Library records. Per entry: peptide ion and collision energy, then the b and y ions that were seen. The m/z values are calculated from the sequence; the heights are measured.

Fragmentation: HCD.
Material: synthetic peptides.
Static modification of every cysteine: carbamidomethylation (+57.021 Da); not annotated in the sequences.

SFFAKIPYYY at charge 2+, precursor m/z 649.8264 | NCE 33
182.081 100 y1
235.108 66 b2
345.145 82 y2
382.176 35 b3
396.226 7 b7^2+
453.213 17 b4
581.308 15 b5
605.261 96 y4
694.392 80 b6
718.345 17 y5
791.445 8 b7
846.440 10 y6
917.477 18 y7
954.508 47 b8
1064.545 23 y8
1117.572 12 b9

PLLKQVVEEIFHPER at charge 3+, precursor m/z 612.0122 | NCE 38
175.119 37 y1
211.144 63 b2
269.640 15 y4^2+
290.694 2 b5^2+
304.162 4 y2
324.228 11 b3
340.229 2 b6^2+
343.174 6 y5^2+
389.763 1 b7^2+
399.716 4 y6^2+
401.214 100 y3
452.323 2 b4
464.238 2 y7^2+
518.805 2 b9^2+
538.273 49 y4
578.293 5 y9^2+
580.382 10 b5
627.828 2 y10^2+
679.450 14 b6
685.342 66 y5
691.857 2 y11^2+
755.904 5 y12^2+
778.519 4 b7
798.426 27 y6
907.561 2 b8
927.468 25 y7
1036.604 9 b9
1056.511 35 y8
1149.688 2 b10
1155.579 26 y9
1254.648 14 y10

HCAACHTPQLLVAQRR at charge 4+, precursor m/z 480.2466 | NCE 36
175.119 21 y1
298.097 27 b2
315.196 3 y5^2+
360.893 5 y9^3+
369.134 21 b3
371.738 4 y6^2+
419.658 7 b7^2+
428.280 9 y7^2+
440.171 15 b4
492.309 16 y8^2+
530.316 6 y4
532.213 4 b9^2+
540.835 100 y9^2+
588.755 1 b10^2+
591.359 19 y10^2+
600.202 33 b5
629.384 6 y5
659.889 7 y11^2+
737.261 4 b6
739.904 4 y12^2+
742.468 5 y6
775.423 4 y13^2+
855.552 5 y7

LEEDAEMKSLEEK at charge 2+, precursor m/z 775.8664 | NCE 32
147.113 39 y1
243.134 100 b2
276.155 34 y2
372.177 16 b3
405.198 14 y3
487.203 15 b4
518.282 14 y4
532.768 9 y9^2+
558.241 12 b5
590.282 12 y10^2+
605.314 47 y5
654.803 37 y11^2+
687.283 6 b6
719.324 32 y12^2+
733.409 39 y6
864.450 44 y7
993.492 35 y8
1033.451 17 b9
1064.529 34 y9
1146.535 6 b10
1179.556 38 y10
1275.577 7 b11
1308.599 45 y11
1437.641 8 y12

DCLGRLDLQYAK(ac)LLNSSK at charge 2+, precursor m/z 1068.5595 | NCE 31
234.145 15 y2
321.177 60 y3
435.220 100 y4
548.304 68 y5
661.388 40 y6
738.369 53 b12^2+
794.911 19 b13^2+
830.383 74 b7
831.493 18 y7
1011.046 90 y17^2+
1065.594 16 y9
1071.525 47 b9
1234.589 35 b10
1305.626 48 b11
1475.731 50 b12
1588.815 66 b13
1701.899 43 b14

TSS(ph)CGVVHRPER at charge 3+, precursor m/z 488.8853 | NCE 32
175.119 19 y1
189.087 24 b2
279.161 9 y4^2+
347.691 18 y5^2+
356.085 2 b3
397.225 45 y6^2+
401.214 17 y3
446.759 29 y7^2+
475.270 100 y8^2+
555.285 98 y9^2+
557.315 3 y4
638.784 20 y10^2+
793.443 3 y6

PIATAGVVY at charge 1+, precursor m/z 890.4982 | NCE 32
182.081 1 y1
211.144 59 b2
281.150 11 y2
282.181 100 b3
383.229 63 b4
454.266 32 b5
511.287 93 b6
609.324 1 y6
610.356 76 b7
709.424 19 b8